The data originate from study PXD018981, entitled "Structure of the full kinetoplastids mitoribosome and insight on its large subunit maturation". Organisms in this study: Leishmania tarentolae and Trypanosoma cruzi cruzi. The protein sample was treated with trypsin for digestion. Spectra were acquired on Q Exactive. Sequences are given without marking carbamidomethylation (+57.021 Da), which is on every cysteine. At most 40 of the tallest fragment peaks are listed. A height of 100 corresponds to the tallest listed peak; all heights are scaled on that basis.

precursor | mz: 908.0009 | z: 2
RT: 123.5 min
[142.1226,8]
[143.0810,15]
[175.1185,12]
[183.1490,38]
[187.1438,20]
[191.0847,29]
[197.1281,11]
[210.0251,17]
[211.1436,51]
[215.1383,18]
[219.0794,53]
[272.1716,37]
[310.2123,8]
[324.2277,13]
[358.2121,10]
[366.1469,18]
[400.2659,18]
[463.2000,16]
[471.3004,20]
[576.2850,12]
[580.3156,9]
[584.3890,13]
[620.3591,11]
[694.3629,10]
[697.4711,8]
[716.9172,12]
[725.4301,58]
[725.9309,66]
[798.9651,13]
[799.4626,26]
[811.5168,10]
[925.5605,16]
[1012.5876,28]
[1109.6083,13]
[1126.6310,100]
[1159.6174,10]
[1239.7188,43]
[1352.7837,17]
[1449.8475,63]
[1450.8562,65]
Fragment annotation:
175.1185 y1
183.1490 internal-PL-CO
191.0847 a2
211.1436 internal-PL
219.0794 b2
272.1716 y2
324.2277 internal-PLI
358.2121 internal-FPL
366.1469 b3
400.2659 y3
463.2000 b4
471.3004 y4
576.2850 b5
584.3890 y5
620.3591 y11(2+)
697.4711 y6
716.9172 y13-NH3(2+)
725.4301 y13(2+)
725.9309 y13(2+) 13C
798.9651 y14(2+)
811.5168 y7
925.5605 y8
1012.5876 y9
1109.6083 y10-NH3
1126.6310 y10
1239.7188 y11
1352.7837 y12
1449.8475 y13
1450.8562 y13 13C
Match: SMFPLINSNNLLAKPR
Match confidence: confident
Modified residues: none; Molecular formula: C81H135N23O22S; Monoisotopic mass: 1813.9873 Da; Precursor mass error: -0.0 ppm; Backbone bonds with an ion: 14 of 15; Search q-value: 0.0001